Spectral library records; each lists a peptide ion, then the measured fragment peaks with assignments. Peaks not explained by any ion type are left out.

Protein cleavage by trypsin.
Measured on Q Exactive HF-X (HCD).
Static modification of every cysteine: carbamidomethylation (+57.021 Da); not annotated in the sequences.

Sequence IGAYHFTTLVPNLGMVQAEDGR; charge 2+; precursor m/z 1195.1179
mz:101.073 height:58 id:Imm-Q
mz:110.073 height:46 id:Imm-H
mz:120.083 height:55 id:Imm-F
mz:232.144 height:211 id:y2
mz:242.153 height:48 id:b3
mz:514.287 height:110 id:a5
mz:542.279 height:227 id:b5
mz:547.256 height:45 id:y5
mz:661.355 height:77 id:a6
mz:689.350 height:231 id:b6
mz:790.399 height:92 id:b7
mz:873.435 height:77 id:b8-H2O
mz:891.450 height:100 id:b8
mz:962.450 height:72 id:y9
mz:976.538 height:48 id:a9
mz:986.522 height:151 id:b9-H2O
mz:993.011 height:64 id:y18(2+)
mz:1004.533 height:217 id:b9
mz:1085.593 height:48 id:b10-H2O
mz:1103.603 height:504 id:b10
mz:1186.116 height:98 id:prec-H2O(2+)
mz:1286.632 height:1000 id:y12
mz:1498.791 height:101 id:y14
mz:1599.832 height:94 id:y15
mz:1700.888 height:137 id:y16
mz:1847.968 height:80 id:y17
Certainty: high, 99%

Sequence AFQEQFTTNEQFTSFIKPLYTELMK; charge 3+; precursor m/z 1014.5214
mz:101.073 height:954 id:Imm-Q
mz:120.083 height:841 id:Imm-F
mz:129.105 height:356 id:y1-H2O
mz:147.115 height:307 id:y1
mz:191.120 height:859 id:a2
mz:219.116 height:567 id:b2
mz:240.101 height:152 id:int. QE-H2O
mz:258.111 height:626 id:int. QE
mz:276.137 height:328 id:int. FQ
mz:347.176 height:795 id:b3
mz:368.160 height:164 id:int. QEQ-H2O
mz:386.171 height:218 id:int. QEQ
mz:391.241 height:160 id:y3
mz:405.181 height:161 id:int. FQE
mz:476.221 height:428 id:b4
mz:587.252 height:158 id:b5-NH3
mz:604.282 height:308 id:b5
mz:621.332 height:199 id:y5
mz:859.478 height:157 id:y14(2+)
mz:988.024 height:256 id:y16(2+)
mz:994.541 height:777 id:y8
mz:1045.050 height:315 id:y17(2+)
mz:1045.549 height:484 id:y17(2+) 13C
mz:1095.579 height:638 id:y18(2+)
mz:1122.638 height:362 id:y9
mz:1137.591 height:199 id:y19-NH3(2+)
mz:1146.102 height:1000 id:y19(2+)
mz:1211.117 height:189 id:y20-NH3(2+)
mz:1219.643 height:900 id:y20(2+)
mz:1275.143 height:305 id:y21-NH3(2+)
mz:1283.654 height:363 id:y21(2+)
mz:1339.682 height:174 id:y22-NH3(2+)
mz:1348.185 height:475 id:y22(2+)
Certainty: high, 99%

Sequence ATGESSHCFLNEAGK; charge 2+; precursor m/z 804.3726
mz:129.104 height:498 id:y1-H2O
mz:130.088 height:181 id:y1-NH3
mz:145.099 height:198 id:a2
mz:147.115 height:476 id:y1
mz:173.094 height:261 id:b2
mz:186.126 height:230 id:y2-H2O
mz:187.073 height:139 id:int. GE
mz:204.137 height:1000 id:y2
mz:212.106 height:175 id:b3-H2O
mz:258.146 height:135 id:y3-NH3
mz:275.175 height:715 id:y3
mz:359.158 height:158 id:b4
mz:386.205 height:109 id:y4-H2O
mz:404.220 height:238 id:y4
mz:518.263 height:415 id:y5
mz:538.259 height:200 id:y9(2+)
mz:581.772 height:136 id:y10(2+)
mz:625.294 height:297 id:y11(2+)
mz:631.349 height:201 id:y6
mz:642.296 height:212 id:a7
mz:652.276 height:108 id:b7-H2O
mz:667.279 height:135 id:b12(2+)
mz:670.287 height:211 id:b7
mz:718.326 height:685 id:y13(2+)
mz:768.854 height:233 id:y14(2+)
mz:778.421 height:273 id:y7
mz:795.364 height:681 id:prec-H2O(2+)
mz:938.451 height:487 id:y8
mz:977.394 height:215 id:b9
mz:1075.515 height:357 id:y9
mz:1090.469 height:316 id:b10
mz:1162.550 height:238 id:y10
mz:1204.521 height:215 id:b11
mz:1249.577 height:230 id:y11
mz:1333.566 height:260 id:b12
mz:1404.590 height:260 id:b13
Certainty: high, 99%

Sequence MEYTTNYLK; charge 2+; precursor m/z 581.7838
mz:102.057 height:228 id:Imm-E
mz:104.055 height:741 id:Imm-M
mz:129.104 height:958 id:y1-H2O
mz:130.088 height:246 id:y1-NH3
mz:136.078 height:448 id:Imm-Y
mz:147.115 height:602 id:y1
mz:233.099 height:1000 id:a2
mz:260.199 height:170 id:y2
mz:261.093 height:798 id:b2
mz:638.360 height:231 id:y5
mz:739.407 height:412 id:y6
mz:902.474 height:848 id:y7
mz:1031.518 height:322 id:y8
Certainty: high, 99%

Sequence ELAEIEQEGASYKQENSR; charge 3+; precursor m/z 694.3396
mz:102.057 height:180 id:a1
mz:136.077 height:72 id:Imm-Y
mz:173.094 height:73 id:int. AE-CO
mz:175.121 height:59 id:y1
mz:201.090 height:509 id:int. AE
mz:202.084 height:73 id:int. NS
mz:215.142 height:1000 id:a2
mz:225.126 height:158 id:b2-H2O
mz:240.102 height:74 id:int. EQ-H2O
mz:243.137 height:438 id:b2
mz:258.112 height:97 id:int. EQ
mz:296.164 height:242 id:b3-H2O
mz:313.119 height:65 id:int. ENS-H2O
mz:314.175 height:180 id:b3
mz:331.131 height:62 id:int. ENS
mz:376.199 height:62 id:y3
mz:425.210 height:228 id:b4-H2O
mz:443.220 height:105 id:b4
mz:505.245 height:83 id:y4
mz:570.283 height:243 id:y10(2+)
mz:633.304 height:146 id:y5
mz:634.805 height:183 id:y11(2+)
mz:689.832 height:79 id:y12-H2O(2+)
mz:690.325 height:250 id:y12-NH3(2+)
mz:698.835 height:267 id:y12(2+)
mz:754.353 height:323 id:y13-H2O(2+)
mz:761.401 height:103 id:y6
mz:763.358 height:802 id:y13(2+)
mz:811.392 height:56 id:y14-NH3(2+)
mz:819.901 height:628 id:y14(2+)
mz:875.419 height:128 id:y15-H2O(2+)
mz:884.423 height:299 id:y15(2+)
mz:911.431 height:53 id:y16-NH3(2+)
mz:919.942 height:557 id:y16(2+)
mz:924.469 height:78 id:y7
mz:1011.498 height:136 id:y8
mz:1139.558 height:183 id:y10
mz:1268.605 height:92 id:y11
Certainty: high, 99%